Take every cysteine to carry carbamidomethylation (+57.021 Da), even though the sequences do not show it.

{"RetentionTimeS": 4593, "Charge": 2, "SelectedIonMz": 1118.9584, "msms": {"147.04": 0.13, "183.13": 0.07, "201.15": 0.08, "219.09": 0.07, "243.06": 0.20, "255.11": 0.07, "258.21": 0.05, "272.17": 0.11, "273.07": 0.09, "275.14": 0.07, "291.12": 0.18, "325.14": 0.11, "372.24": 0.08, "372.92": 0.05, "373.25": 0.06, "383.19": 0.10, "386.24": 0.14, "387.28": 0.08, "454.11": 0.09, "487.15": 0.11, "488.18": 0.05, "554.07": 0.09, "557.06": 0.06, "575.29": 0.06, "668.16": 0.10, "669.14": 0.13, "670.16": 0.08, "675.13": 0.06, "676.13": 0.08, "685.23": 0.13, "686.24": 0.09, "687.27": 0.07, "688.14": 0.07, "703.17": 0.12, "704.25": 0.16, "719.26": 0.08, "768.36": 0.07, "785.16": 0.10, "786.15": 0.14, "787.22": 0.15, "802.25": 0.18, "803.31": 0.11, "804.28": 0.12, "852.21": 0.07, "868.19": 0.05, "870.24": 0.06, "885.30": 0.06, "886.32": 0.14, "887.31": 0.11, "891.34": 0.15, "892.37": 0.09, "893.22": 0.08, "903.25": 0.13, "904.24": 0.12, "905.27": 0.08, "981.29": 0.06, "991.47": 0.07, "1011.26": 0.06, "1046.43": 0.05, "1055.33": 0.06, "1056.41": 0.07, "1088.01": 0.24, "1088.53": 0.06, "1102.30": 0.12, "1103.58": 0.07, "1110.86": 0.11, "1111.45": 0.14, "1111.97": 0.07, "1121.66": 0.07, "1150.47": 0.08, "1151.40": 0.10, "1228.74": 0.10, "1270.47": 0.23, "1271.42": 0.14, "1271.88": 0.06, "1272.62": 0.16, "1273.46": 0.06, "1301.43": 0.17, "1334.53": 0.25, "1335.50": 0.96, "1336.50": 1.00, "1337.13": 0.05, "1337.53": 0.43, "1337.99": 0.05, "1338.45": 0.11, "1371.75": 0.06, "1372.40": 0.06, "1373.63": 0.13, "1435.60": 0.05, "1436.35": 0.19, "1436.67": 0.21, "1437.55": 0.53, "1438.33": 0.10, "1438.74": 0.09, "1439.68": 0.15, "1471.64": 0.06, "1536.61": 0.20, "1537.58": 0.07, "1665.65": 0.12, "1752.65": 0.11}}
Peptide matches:
  NQEDSEVTPSCVGDM[+15.9949]ADNPR: 99%
Formula: C86H137N27O39S2; Precursor error: +0.6 ppm; Explained intensity: 20%; Backbone bonds with an ion: 12 of 19; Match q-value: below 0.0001; Protein match: Septin-9 (Septin9, Q80UG5); Protein positions: 236-255; Organism: Mus musculus; Precursor neutral mass: 2235.902 Da; Order not shown by the fragments: N1-Q2, S5-E6, P9-S10, C11-V12, G13-D14, A16-D17, P19-R20
Annotation: y12 at 1334.53 | b2 at 243.06 | b7 at 802.25 | y8 at 891.34 | y3 at 386.24 | b8-NH3 at 886.32 | b8 at 903.25 | b6-H2O at 685.23 | b15 at 1665.65 | b6 at 703.17 | b7 iso1 at 803.31 | b4 at 487.15 | y2 at 272.17 | y8 iso1 at 892.37 | y6 at 719.26 | y10 at 1150.47 | b3 at 372.24 | y2-NH3 at 255.11 | a6 at 675.13 | b8-H2O at 885.30 | b5-NH3 at 557.06 | y13 at 1435.60

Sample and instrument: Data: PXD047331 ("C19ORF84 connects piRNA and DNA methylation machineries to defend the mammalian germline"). Taxonomy: Mus musculus. Digestion: trypsin. The instrument was Orbitrap Fusion Lumos, and the fragmentation method was HCD. Fragment tolerance: 0.5 m/z.